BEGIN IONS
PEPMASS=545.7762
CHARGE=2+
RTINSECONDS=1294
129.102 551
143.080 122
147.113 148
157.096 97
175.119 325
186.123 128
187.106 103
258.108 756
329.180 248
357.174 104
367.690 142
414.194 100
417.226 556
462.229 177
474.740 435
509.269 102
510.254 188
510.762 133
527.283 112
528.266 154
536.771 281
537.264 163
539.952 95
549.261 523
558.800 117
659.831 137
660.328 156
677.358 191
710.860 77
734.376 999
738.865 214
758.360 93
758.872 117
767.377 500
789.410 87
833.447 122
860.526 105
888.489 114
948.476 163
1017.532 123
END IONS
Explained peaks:
175.119: y1
462.229: y4
549.261: y5
677.358: y6
734.376: y7
367.690: y7 2+
833.447: y8
417.226: y8 2+
948.476: y9
474.740: y9 2+
510.254: y10 2+
143.080: b2
258.108: b3
357.174: b4
414.194: b5
660.328: y6-NH3
329.180: a4
536.771: parent-H2O 2+
537.264: parent-NH3 2+
129.102: internal VG-CO
157.096: internal VG
186.123: internal GK
Potential peptides:
* AADVGKSGTER	very strong, 99%
Formula: C43H75N15O18 | Calculated mass: 1089.5415 Da | Error: -3.3 ppm | Explained intensity: 72% | Backbone bonds with an ion: 8 of 10 | Source protein: ADP/ATP translocase 3 (SLC25A6, P12236) | Residues: 142-152 | Observed mass: 1089.538 Da

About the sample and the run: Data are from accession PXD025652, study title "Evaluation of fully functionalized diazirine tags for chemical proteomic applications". The origin of the sample is Homo sapiens. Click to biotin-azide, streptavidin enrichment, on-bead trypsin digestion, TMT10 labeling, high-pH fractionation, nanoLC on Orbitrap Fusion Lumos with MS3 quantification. Digested with trypsin. Tandem mass spectra were obtained on Orbitrap Fusion Lumos by means of HCD fragmentation.